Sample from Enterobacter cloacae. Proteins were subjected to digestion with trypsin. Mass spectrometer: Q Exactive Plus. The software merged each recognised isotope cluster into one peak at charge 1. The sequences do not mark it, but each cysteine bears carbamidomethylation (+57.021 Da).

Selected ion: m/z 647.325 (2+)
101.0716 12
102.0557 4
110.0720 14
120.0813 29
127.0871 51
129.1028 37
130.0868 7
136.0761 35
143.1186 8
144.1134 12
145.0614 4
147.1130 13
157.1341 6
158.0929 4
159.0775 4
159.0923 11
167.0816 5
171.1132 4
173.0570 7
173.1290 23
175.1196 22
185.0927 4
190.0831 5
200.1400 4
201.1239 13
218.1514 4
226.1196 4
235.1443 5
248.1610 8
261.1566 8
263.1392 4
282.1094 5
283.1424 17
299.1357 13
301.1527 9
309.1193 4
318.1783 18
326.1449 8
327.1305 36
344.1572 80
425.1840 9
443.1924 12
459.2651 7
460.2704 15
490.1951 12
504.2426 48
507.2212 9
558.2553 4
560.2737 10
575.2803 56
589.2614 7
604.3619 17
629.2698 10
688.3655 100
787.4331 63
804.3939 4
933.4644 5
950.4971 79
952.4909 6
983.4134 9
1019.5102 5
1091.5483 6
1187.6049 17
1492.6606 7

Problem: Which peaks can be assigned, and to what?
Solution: y7 = 688.3655, b3 = 344.1572, y9 = 950.4971, y8 = 787.4331, y6 = 575.2803, y5 = 504.2426, y1-H2O = 129.1028, b3-NH3 = 327.1305, imm(Y) = 136.0761, y3 = 318.1783, y1 = 147.1130, b4-NH3 = 490.1951, b4 = 507.2212, y3-NH3 = 301.1527, y2 = 261.1566, b3-H2O = 326.1449, b5-NH3 = 589.2614, y1-NH3 = 130.0868, b2 = 173.0570, y9-NH3 = 933.4644, YV-CO internal = 235.1443, y6-NH3 = 558.2553, imm(E) = 102.0557, a2 = 145.0614, YV internal = 263.1392

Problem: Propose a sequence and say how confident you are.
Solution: {"DGK(carb)YVLAGEGNK": "90%"}

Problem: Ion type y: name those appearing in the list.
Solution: y1, y2, y3, y5, y6, y7, y8 and y9.